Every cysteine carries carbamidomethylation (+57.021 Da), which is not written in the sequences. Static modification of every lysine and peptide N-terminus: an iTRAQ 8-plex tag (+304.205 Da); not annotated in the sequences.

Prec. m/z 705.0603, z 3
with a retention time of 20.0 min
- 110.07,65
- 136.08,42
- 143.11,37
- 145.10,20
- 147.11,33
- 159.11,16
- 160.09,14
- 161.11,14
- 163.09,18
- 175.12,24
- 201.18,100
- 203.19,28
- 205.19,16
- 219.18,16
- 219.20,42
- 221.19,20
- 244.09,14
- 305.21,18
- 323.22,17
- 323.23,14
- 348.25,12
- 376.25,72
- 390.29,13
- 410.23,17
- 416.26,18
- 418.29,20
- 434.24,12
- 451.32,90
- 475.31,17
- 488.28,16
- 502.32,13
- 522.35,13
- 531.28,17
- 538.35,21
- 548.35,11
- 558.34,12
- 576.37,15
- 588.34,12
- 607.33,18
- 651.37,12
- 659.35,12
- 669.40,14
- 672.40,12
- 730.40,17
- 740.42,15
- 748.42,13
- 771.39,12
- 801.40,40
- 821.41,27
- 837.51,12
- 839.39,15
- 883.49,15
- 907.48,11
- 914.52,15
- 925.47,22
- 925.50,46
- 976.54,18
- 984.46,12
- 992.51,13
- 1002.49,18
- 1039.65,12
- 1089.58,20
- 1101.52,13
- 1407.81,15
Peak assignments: 451.32 (y1 +K), 837.51 (y5), 376.25 (b1 +A), 475.31 (b2 +V), 576.37 (b3 +T), 925.50 (b6 +FSD), 907.48 (b6-H2O), 348.25 (a1), 110.07 (Imm-H)
Sequences that fit:
- AVTFSDLHTESGLK, probability 90%
Formula: C80[13C]14H153N23[15N]2O29
Calculated monoisotopic mass: 2112.1676 Da
Error: -4.1 ppm
Share of listed intensity explained: 24%
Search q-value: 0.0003
Taxon: Arachis hypogaea
Order not shown by the fragments: F4-D6, L7-T9, E10-L13

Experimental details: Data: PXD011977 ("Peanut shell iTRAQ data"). The sample material stems from Arachis hypogaea. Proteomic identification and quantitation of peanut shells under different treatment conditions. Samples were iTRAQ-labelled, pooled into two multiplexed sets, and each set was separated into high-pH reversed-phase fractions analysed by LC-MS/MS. Sample conditions: run type: fraction series; material: shell; extract: high-pH reversed-phase peptide fraction; itraq channels: mixed treatment conditions. The proteins were cleaved with trypsin. Measured on TripleTOF 5600.